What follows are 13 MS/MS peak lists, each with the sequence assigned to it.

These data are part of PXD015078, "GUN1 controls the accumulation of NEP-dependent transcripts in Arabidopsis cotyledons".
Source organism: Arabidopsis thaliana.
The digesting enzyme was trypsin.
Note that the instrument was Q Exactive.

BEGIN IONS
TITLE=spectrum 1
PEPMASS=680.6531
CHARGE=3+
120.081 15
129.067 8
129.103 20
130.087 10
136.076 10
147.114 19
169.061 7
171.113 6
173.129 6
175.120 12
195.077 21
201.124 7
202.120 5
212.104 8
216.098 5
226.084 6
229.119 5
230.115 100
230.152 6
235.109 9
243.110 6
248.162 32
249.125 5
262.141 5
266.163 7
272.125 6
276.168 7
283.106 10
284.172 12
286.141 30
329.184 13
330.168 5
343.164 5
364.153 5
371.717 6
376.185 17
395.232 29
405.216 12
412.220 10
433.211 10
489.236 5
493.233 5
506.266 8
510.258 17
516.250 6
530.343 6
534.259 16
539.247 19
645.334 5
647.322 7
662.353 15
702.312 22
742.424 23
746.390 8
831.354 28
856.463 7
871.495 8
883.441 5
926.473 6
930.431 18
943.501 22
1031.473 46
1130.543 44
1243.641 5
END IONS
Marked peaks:
y(1) 147.11
y(2) 284.17
y(5) 647.32
y(6) 746.39
y(7) 883.44
y(1)-H2O 129.10
y(1)-NH3 130.09
y(2)-H2O 266.16
b(2)-H2O 169.06
b(3)-H2O 283.11
imm. F 120.08
Likeliest peptide: EGNQNQWTQAHVFTDHK
Posterior probability: 90%
From protein: Protein transport protein SEC13 homolog A (SEC13A, Q9SRI1)

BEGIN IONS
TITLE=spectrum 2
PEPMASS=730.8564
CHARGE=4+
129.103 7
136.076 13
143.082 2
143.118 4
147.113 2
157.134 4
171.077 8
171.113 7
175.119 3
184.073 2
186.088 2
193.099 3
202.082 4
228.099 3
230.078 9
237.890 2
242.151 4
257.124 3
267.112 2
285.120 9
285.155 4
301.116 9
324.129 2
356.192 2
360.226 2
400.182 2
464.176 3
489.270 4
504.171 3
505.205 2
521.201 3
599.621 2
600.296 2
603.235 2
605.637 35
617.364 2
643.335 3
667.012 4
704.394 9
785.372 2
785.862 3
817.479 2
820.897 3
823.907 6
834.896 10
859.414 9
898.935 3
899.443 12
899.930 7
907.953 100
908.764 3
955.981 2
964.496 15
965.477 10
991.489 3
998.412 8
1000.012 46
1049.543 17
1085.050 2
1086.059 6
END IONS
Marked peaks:
y(1) 147.11
y(3) 360.23
y(4) 489.27
y(5) 617.36
y(6) 704.39
y(7) 817.48
y(15)++ 823.91
y(16)++ 859.41
y(17)++ 907.95
y(17)+++ 605.64
y(18)++ 964.50
y(18)+++ 643.34
y(19)++ 1000.01
y(19)+++ 667.01
y(20)++ 1049.54
y(21)++ 1085.05
b(3) 202.08
y(1)-H2O 129.10
y(17)-H2O++ 898.94
y(17)-NH3++ 899.44
y(18)-NH3++ 955.98
y(19)-NH3++ 991.49
b(3)-H2O 184.07
b(4)-H2O 285.12
b(6)-H2O 505.21
int AV-CO 143.12
int AV 171.11
int NA 186.09
int DN 230.08
int AVA 242.15
int NAV 285.16
int DNA 301.12
int NAVA 356.19
int DNAV 400.18
int YDNA 464.18
imm. Y 136.08
Likeliest peptide: GGSTGYDNAVALPAGGRGDEEELSKENVK
Posterior probability: 99%

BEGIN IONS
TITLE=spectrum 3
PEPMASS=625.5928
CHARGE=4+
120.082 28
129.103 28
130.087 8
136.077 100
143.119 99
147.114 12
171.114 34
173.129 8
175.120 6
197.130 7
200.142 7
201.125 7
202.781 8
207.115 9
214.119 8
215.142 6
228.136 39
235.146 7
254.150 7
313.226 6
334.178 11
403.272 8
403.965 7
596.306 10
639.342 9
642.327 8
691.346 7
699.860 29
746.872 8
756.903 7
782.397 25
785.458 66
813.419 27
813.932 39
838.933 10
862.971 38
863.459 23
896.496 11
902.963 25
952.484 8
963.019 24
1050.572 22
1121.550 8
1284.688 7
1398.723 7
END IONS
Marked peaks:
y(1) 147.11
y(4) 403.27
y(8) 785.46
y(10) 1050.57
y(12) 1284.69
y(13) 1398.72
y(13)++ 699.86
y(15)++ 813.42
y(16)++ 862.97
y(18)++ 963.02
b(2) 171.11
b(3) 228.14
y(1)-H2O 129.10
y(1)-NH3 130.09
y(9)-NH3 896.50
y(13)-NH3++ 691.35
a(2) 143.12
a(3) 200.14
int SI-CO 173.13
int SI 201.13
int VN 214.12
int PGV 254.15
int GLY 334.18
imm. Y 136.08
Likeliest peptide: AVGLYASIVNINAYHQPGVEAGKK
Posterior probability: 90%

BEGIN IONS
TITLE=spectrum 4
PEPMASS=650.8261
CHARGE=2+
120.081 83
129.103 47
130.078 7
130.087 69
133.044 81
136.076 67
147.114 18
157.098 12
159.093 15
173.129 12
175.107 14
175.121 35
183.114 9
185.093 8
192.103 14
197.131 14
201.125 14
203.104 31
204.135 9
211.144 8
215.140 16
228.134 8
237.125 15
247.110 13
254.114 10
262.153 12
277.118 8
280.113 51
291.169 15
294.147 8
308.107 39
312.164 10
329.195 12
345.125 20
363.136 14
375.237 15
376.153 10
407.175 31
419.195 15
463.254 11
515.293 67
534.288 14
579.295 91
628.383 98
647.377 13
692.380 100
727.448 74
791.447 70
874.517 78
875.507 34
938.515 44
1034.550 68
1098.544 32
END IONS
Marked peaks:
y(1) 175.12
y(2) 262.15
y(3) 375.24
y(5) 579.30
y(6) 692.38
y(7) 791.45
y(8) 938.52
y(9) 1098.54
b(2) 203.10
b(3) 363.14
y(5)-CH4SO 515.29
y(6)-CH4SO 628.38
y(7)-CH4SO 727.45
y(8)-CH4SO 874.52
y(9)-CH4SO 1034.55
b(2)-H2O 185.09
b(3)-H2O 345.13
a(2) 175.11
int C(cam)FV 407.18
imm. F 120.08
imm. C(cam) 133.04
Likeliest peptide: TTC(cam)FVLGM(ox)LSR
Posterior probability: 99%

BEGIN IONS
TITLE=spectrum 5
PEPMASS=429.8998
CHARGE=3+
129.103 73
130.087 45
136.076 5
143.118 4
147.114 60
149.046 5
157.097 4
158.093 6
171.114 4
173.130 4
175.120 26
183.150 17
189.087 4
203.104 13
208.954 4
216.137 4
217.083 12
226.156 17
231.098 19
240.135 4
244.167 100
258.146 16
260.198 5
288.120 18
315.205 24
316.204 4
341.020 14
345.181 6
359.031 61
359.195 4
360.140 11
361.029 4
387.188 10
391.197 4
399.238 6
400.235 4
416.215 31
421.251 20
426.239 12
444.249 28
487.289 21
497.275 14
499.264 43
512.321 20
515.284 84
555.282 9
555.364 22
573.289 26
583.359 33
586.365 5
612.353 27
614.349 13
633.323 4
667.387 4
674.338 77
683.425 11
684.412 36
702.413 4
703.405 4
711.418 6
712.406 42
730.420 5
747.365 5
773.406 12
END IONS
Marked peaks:
y(1) 147.11
y(2) 244.17
y(3) 315.21
y(4) 444.25
y(5) 573.29
y(6) 674.34
y(7) 773.41
b(2) 216.14
b(3) 345.18
b(4) 416.22
b(5) 515.28
b(5)++ 258.15
b(6) 614.35
y(1)-H2O 129.10
y(1)-NH3 130.09
y(2)-H2O 226.16
y(4)-H2O 426.24
y(5)-H2O 555.28
b(5)-H2O 497.28
a(5) 487.29
int AV-CO 143.12
int AV 171.11
int SE-CO 189.09
int TE-CO 203.10
int SE 217.08
int TE 231.10
int SEA 288.12
int TEE 360.14
int SEAV 387.19
Likeliest peptide: KSEAVVTEEAPK
Posterior probability: 99%

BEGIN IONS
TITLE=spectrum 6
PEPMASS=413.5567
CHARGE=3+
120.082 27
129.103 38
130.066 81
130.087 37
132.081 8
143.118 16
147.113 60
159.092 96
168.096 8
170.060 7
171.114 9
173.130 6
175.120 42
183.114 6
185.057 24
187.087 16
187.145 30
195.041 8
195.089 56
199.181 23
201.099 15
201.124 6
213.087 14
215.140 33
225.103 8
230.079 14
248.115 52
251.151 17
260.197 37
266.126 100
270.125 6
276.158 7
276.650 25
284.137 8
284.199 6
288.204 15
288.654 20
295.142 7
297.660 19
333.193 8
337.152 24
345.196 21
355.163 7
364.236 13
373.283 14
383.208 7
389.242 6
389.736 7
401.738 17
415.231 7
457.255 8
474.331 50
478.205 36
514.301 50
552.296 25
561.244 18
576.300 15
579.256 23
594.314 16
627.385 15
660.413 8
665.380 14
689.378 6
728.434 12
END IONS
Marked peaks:
y(1) 147.11
y(2) 260.20
y(3) 373.28
y(3)++ 187.15
y(4) 474.33
y(5) 660.41
b(2) 195.09
b(3) 266.13
b(5) 478.21
b(6) 579.26
y(1)-H2O 129.10
y(1)-NH3 130.09
b(3)-H2O 248.12
b(6)-H2O 561.24
int PD 213.09
int TL 215.14
int WTLI 514.30
imm. W 159.09
Likeliest peptide: HGAPDTWTLIK
Posterior probability: 99%
From protein: 2,3-bisphosphoglycerate-independent phosphoglycerate mutase 1 (PGM1, O04499)

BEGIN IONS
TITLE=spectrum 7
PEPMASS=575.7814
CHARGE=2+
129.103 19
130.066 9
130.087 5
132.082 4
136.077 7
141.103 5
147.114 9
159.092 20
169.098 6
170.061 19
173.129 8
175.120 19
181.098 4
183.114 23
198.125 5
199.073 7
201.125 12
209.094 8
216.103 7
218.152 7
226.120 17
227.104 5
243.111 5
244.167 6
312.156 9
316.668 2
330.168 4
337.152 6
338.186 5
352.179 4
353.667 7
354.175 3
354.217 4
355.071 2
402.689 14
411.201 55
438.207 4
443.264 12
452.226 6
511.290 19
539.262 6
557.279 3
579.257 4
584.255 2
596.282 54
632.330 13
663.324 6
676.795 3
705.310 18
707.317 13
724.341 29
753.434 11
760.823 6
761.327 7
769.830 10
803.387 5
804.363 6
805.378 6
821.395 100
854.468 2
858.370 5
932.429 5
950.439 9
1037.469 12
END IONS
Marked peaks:
y(1) 175.12
y(2) 338.19
y(3) 452.23
y(4) 539.26
y(5) 596.28
y(6) 724.34
y(7) 821.40
y(7)++ 411.20
y(8) 950.44
y(9) 1037.47
b(2) 201.13
b(3) 330.17
y(5)-NH3 579.26
y(6)-NH3 707.32
y(6)-H2O++ 353.67
y(7)-H2O 803.39
y(7)-NH3 804.36
y(7)-NH3++ 402.69
y(8)-H2O 932.43
b(2)-H2O 183.11
b(3)-H2O 312.16
a(2) 173.13
int PQ-CO 198.13
int EP-H2O 209.09
int PQ 226.12
int EP 227.10
imm. Y 136.08
Likeliest peptide: LSEPQGSNYR
Posterior probability: 99%

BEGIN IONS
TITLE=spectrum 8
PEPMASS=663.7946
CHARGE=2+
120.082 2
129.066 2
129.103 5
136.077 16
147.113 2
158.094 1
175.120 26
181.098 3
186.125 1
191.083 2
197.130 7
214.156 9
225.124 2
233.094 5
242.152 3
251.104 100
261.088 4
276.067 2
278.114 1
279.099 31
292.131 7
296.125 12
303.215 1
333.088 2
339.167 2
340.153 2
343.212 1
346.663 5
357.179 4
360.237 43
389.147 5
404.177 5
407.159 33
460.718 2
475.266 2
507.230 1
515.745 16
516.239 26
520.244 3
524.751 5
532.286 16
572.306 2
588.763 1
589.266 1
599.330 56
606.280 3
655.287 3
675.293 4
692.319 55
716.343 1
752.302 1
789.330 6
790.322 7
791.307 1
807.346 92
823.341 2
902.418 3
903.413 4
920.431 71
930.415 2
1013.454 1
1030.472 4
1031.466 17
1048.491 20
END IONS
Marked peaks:
y(1) 175.12
y(2) 303.22
y(3) 360.24
y(4) 475.27
y(5) 532.29
y(6) 692.32
y(6)++ 346.66
y(7) 807.35
y(7)++ 404.18
y(8) 920.43
y(8)++ 460.72
y(9) 1048.49
y(9)++ 524.75
y(10)++ 606.28
b(2) 279.10
b(3) 407.16
b(4) 520.24
y(1)-NH3 158.09
y(3)-NH3 343.21
y(6)-NH3 675.29
y(7)-H2O 789.33
y(7)-NH3 790.32
y(8)-H2O 902.42
y(8)-NH3 903.41
y(9)-H2O 1030.47
y(9)-NH3 1031.47
y(9)-H2O++ 515.75
y(9)-NH3++ 516.24
b(2)-H2O 261.09
b(3)-H2O 389.15
a(2) 251.10
precursor-NH3++ 655.29
int GK 186.13
int QI-CO 214.16
int QI 242.15
int DC(cam) 276.07
int YQ 292.13
int DC(cam)G 333.09
int QID 357.18
imm. Y 136.08
Likeliest peptide: DYQIDC(cam)GDGKR
Posterior probability: 99%

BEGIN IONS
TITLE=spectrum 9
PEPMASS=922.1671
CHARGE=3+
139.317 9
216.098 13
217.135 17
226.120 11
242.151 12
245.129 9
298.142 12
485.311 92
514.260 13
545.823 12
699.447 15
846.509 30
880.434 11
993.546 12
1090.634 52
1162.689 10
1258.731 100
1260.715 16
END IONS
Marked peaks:
y(4) 485.31
y(6) 699.45
y(7) 846.51
y(9) 1090.63
y(9)++ 545.82
y(11) 1258.73
b(8) 880.43
b(3)-H2O 298.14
int NT 216.10
int PF-CO 217.14
int PQ 226.12
int LQ 242.15
int PF 245.13
Likeliest peptide: DSLQAFFALANTNLPAPFFTLPQLK
Posterior probability: 90%

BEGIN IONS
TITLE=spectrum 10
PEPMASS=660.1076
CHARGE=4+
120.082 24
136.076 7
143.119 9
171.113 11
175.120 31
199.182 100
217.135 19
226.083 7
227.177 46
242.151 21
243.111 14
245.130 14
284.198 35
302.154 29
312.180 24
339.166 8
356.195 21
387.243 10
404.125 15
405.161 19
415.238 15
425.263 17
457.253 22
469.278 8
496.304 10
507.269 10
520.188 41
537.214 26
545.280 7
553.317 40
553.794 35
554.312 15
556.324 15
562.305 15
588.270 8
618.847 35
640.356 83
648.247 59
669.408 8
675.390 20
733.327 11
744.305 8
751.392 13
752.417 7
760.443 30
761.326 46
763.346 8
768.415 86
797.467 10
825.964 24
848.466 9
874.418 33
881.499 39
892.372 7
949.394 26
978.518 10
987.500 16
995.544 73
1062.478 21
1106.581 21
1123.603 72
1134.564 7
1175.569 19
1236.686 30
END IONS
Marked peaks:
y(1) 175.12
y(2) 312.18
y(3) 425.26
y(4) 496.30
y(6) 640.36
y(7) 768.42
y(8) 881.50
y(9) 995.54
y(10) 1123.60
y(10)++ 562.31
y(11) 1236.69
y(11)++ 618.85
y(12)++ 675.39
y(14)++ 760.44
y(15)++ 825.96
b(2) 227.18
b(7) 874.42
b(8) 987.50
b(10) 1175.57
y(7)-NH3 751.39
y(9)-NH3 978.52
y(10)-NH3 1106.58
y(10)-NH3++ 553.79
a(2) 199.18
int GL-CO 143.12
int GL 171.11
int PF-CO 217.14
int QI 242.15
int QN 243.11
int PF 245.13
int GLL 284.20
int IMG 302.15
int IQN 356.20
int C(cam)DQ 404.13
int PFC(cam) 405.16
int IMGL 415.24
int LIQN 469.28
int PFC(cam)D 520.19
int PFC(cam)DQ 648.25
imm. F 120.08
Likeliest peptide: ILPFC(cam)DQIMGLLIQNLQSGALHR
Posterior probability: 99%

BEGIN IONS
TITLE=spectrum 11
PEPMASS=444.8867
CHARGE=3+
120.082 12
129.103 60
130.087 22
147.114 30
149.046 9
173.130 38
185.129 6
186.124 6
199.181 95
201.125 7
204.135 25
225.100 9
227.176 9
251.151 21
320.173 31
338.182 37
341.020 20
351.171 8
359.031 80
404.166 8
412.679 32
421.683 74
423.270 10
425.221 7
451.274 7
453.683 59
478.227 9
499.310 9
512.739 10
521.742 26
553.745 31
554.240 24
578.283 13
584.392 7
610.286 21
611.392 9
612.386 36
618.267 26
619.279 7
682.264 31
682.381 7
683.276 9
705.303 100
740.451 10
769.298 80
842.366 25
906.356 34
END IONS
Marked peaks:
y(1) 147.11
y(2) 204.14
y(3) 351.17
y(6) 682.26
y(7) 769.30
y(8) 906.36
y(8)++ 453.68
y(10)++ 553.75
y(11)++ 610.29
b(2) 227.18
y(1)-H2O 129.10
y(1)-NH3 130.09
y(2)-H2O 186.12
y(6)-CH4SO 618.27
y(7)-CH4SO 705.30
y(8)-CH4SO 842.37
y(8)-CH4SO++ 421.68
y(10)-CH4SO++ 521.74
y(11)-CH4SO++ 578.28
a(2) 199.18
int SLH-H2O 320.17
int SLH 338.18
Likeliest peptide: ILSLHSGC(cam)NM(ox)GK
Posterior probability: 99%

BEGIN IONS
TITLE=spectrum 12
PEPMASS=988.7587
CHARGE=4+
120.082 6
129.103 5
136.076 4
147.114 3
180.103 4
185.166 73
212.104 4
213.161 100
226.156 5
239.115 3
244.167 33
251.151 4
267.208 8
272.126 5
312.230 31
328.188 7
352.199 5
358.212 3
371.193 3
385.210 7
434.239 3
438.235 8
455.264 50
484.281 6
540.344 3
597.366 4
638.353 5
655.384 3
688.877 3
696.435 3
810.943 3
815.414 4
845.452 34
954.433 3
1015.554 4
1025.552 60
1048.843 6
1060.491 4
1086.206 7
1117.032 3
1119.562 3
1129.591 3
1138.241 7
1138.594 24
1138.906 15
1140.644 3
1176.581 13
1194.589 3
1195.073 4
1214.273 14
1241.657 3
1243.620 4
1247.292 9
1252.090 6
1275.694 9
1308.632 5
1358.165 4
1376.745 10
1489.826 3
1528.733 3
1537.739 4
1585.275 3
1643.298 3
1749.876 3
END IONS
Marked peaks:
y(1) 147.11
y(2) 244.17
y(3) 358.21
y(4) 455.26
y(6) 655.38
y(7) 815.41
y(9) 1025.55
y(11) 1275.69
y(11)++ 638.35
y(12) 1376.75
y(12)++ 688.88
y(13) 1489.83
y(14)++ 810.94
y(27)+++ 1086.21
y(29)+++ 1138.24
y(30)+++ 1176.58
y(31)+++ 1214.27
y(32)+++ 1247.29
b(2) 213.16
b(3) 312.23
b(5) 540.34
b(6) 597.37
b(7) 696.44
y(1)-H2O 129.10
y(2)-H2O 226.16
y(4)-NH3 438.24
a(2) 185.17
int PN 212.10
int TH 239.12
int HL 251.15
int DGV 272.13
int VLD 328.19
int ITH 352.20
int VLDG 385.21
imm. Y 136.08
Likeliest peptide: VLVLDGVIQLTERDEC(cam)AYQEMITHLPLC(cam)SIPNPK
Posterior probability: 99%

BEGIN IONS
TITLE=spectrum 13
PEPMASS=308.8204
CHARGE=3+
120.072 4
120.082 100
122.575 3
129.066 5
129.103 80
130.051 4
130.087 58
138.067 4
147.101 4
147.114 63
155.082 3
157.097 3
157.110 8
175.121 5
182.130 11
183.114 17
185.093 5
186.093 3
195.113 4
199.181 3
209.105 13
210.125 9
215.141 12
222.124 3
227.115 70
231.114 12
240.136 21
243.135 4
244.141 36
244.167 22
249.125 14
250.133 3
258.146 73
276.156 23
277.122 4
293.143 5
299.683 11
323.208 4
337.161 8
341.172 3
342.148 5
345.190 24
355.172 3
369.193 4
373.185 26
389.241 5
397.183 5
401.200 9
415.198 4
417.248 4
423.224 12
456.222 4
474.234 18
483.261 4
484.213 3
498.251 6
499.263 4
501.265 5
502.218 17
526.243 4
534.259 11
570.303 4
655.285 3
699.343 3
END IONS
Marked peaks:
y(1) 147.11
y(2) 276.16
y(3) 423.22
b(2) 244.14
b(2)++ 122.58
b(3) 373.19
b(4) 502.22
y(1)-H2O 129.10
y(1)-NH3 130.09
y(2)-H2O 258.15
y(4)-H2O 534.26
b(2)-NH3 227.12
b(3)-H2O 355.17
b(4)-H2O 484.21
a(3) 345.19
a(4) 474.23
int REE-H2O 397.18
int REE 415.20
imm. F 120.08
Likeliest peptide: SREEFEK
Posterior probability: 98%